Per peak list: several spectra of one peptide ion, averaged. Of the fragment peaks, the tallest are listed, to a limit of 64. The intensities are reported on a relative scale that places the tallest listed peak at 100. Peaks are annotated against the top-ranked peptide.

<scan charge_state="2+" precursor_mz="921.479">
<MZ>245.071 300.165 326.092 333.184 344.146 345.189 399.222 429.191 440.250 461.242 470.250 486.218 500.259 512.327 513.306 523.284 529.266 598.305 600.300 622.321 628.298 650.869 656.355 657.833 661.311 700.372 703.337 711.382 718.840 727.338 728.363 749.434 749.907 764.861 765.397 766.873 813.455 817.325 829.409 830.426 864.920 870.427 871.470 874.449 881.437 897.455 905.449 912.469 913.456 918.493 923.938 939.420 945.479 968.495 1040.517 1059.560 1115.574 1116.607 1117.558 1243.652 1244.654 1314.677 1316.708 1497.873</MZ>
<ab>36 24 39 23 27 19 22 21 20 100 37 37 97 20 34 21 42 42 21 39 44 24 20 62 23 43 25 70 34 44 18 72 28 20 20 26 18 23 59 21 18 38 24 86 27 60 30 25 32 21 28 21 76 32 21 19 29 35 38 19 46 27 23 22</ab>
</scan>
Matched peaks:
y3+	333.184
y4+	461.242
y5+	598.305
y6+	711.382
y7+	874.449
y8+	945.479
y10+	1115.574
y11+	1243.652
y11++	622.321
y12+	1314.677
y12++	657.833
y15++	829.409
y16++	864.920
b4+	429.191
b7+	727.338
b9+	897.455
b10+	968.495
b12+	1244.654
parent-H2O++	912.469
internal EDV	344.146
Best match: IAEDVAQGLAYIHQASR (very strong)
Modified residues: none | Molecular formula: C80H128N24O26 | Monoisotopic mass: 1840.9432 Da | Cleavages seen: 12 of 16 | Order not fixed by the main ion series: E3-D4, G8-L9, A15-R17

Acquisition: This one is from Zea mays. Tandem mass spectra were obtained by CID.